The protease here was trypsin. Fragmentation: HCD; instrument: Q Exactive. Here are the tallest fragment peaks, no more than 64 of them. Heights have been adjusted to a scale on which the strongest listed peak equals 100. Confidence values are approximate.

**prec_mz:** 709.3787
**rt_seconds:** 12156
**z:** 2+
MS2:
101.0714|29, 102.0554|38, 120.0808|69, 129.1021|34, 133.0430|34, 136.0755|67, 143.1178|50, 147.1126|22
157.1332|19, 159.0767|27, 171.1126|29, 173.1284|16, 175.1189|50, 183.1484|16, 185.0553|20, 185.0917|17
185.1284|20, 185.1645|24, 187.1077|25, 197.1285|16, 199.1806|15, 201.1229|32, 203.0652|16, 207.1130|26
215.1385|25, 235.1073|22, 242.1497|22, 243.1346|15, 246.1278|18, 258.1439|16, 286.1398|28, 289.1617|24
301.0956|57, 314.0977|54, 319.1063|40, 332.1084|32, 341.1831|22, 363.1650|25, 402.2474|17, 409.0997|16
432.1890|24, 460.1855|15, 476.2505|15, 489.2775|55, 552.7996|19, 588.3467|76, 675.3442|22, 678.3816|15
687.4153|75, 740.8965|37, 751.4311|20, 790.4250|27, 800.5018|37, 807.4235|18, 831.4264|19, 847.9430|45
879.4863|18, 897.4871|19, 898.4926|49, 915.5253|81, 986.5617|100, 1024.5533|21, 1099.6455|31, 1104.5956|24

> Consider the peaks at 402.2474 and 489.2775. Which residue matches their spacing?
The spacing of 87.0301 matches serine (S), whose residue mass is 87.0320.

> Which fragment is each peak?
* 175.1189 = y1
* 289.1617 = y3
* 402.2474 = y4
* 489.2775 = y5
* 588.3467 = y6
* 687.4153 = y7
* 800.5018 = y8
* 915.5253 = y9
* 986.5617 = y10
* 1099.6455 = y11
* 159.0767 = b2
* 319.1063 = b3
* 432.1890 = b4
* 898.4926 = y9-NH3
* 301.0956 = b3-H2O
* 258.1439 = int(SLG)
* 460.1855 = int(C[+57.0215]LAD)
* 133.0430 = imm(C(cam))

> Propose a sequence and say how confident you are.
ASC[+57.0215]LADLVVSLGGR
ID confidence: almost certain

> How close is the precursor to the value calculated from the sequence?
Calculated m/z 709.3770 implies an error of +2.4 ppm.

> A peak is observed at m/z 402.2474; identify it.
m/z 402.2474, ion y4, the last 4 residues (LGGR), charge 1+.

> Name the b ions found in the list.
b2, b3 and b4.